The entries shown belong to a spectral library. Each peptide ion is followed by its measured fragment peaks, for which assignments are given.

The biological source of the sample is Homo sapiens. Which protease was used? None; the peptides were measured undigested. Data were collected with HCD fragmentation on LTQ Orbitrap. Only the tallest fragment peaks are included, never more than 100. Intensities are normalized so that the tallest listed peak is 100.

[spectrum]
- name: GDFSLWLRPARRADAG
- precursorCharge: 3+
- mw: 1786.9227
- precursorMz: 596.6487
Peak m/z & Abund (%) & assignment \\
110.071 & 18 &  \\
112.087 & 4 & immonium R-NH3 \\
115.086 & 4 &  \\
116.070 & 5 &  \\
120.080 & 100 & immonium F \\
127.050 & 13 &  \\
127.086 & 3 &  \\
129.102 & 49 &  \\
130.049 & 3 &  \\
130.065 & 8 &  \\
132.081 & 5 &  \\
136.075 & 29 &  \\
145.060 & 5 & a2 \\
147.076 & 4 & y2 \\
147.112 & 3 &  \\
155.081 & 4 &  \\
159.091 & 16 & immonium W \\
159.112 & 4 &  \\
166.086 & 8 &  \\
170.060 & 7 &  \\
171.075 & 3 &  \\
173.055 & 6 & b2 \\
173.091 & 3 &  \\
173.128 & 5 &  \\
177.101 & 4 &  \\
187.107 & 3 &  \\
187.143 & 3 &  \\
200.138 & 3 &  \\
201.122 & 4 &  \\
207.112 & 6 &  \\
215.138 & 3 &  \\
217.096 & 3 &  \\
223.107 & 6 &  \\
225.097 & 4 &  \\
226.154 & 3 &  \\
235.107 & 12 &  \\
272.172 & 3 &  \\
285.008 & 3 &  \\
287.006 & 3 &  \\
299.060 & 3 &  \\
300.060 & 3 &  \\
320.123 & 5 & b3 \\
355.069 & 9 &  \\
356.069 & 11 &  \\
357.066 & 13 &  \\
358.067 & 13 &  \\
381.212 & 5 &  \\
389.144 & 6 & b4-H2O \\
407.156 & 4 & b4 \\
407.218 & 7 & y8++ \\
465.209 & 4 &  \\
474.231 & 3 &  \\
476.756 & 3 & y9-NH3++ \\
483.216 & 5 &  \\
485.269 & 5 & y9++ \\
490.608 & 21 &  \\
500.583 & 3 &  \\
523.962 & 4 &  \\
524.665 & 7 &  \\
528.948 & 4 &  \\
533.298 & 13 & y10-NH3++ \\
539.297 & 82 & y14+++ \\
541.811 & 8 & y10++ \\
547.958 & 27 &  \\
548.290 & 32 &  \\
553.302 & 6 &  \\
568.309 & 7 &  \\
570.307 & 5 &  \\
577.640 & 12 & y15+++ \\
577.974 & 15 & y15+++ iso1 \\
580.357 & 6 &  \\
587.619 & 17 &  \\
590.641 & 7 & precursor-H2O+++ \\
613.838 & 6 &  \\
626.337 & 40 & y11-NH3++ \\
629.310 & 3 &  \\
634.851 & 18 & y11++ \\
653.360 & 9 &  \\
661.875 & 5 &  \\
670.883 & 3 &  \\
682.880 & 27 & y12-NH3++ \\
690.335 & 3 &  \\
691.393 & 17 & y12++ \\
693.435 & 7 &  \\
704.893 & 3 &  \\
705.391 & 5 &  \\
713.894 & 8 &  \\
717.387 & 3 &  \\
717.886 & 4 &  \\
726.396 & 52 & y13-NH3++ \\
734.909 & 32 & y13++ \\
755.854 & 3 &  \\
757.424 & 3 &  \\
787.930 & 3 &  \\
791.416 & 3 &  \\
796.406 & 5 & y8-NH3 \\
799.930 & 20 & y14-NH3++ \\
808.445 & 15 & y14++ \\
813.430 & 4 & y8 \\
885.954 & 3 &  \\
Chance of being right: 99%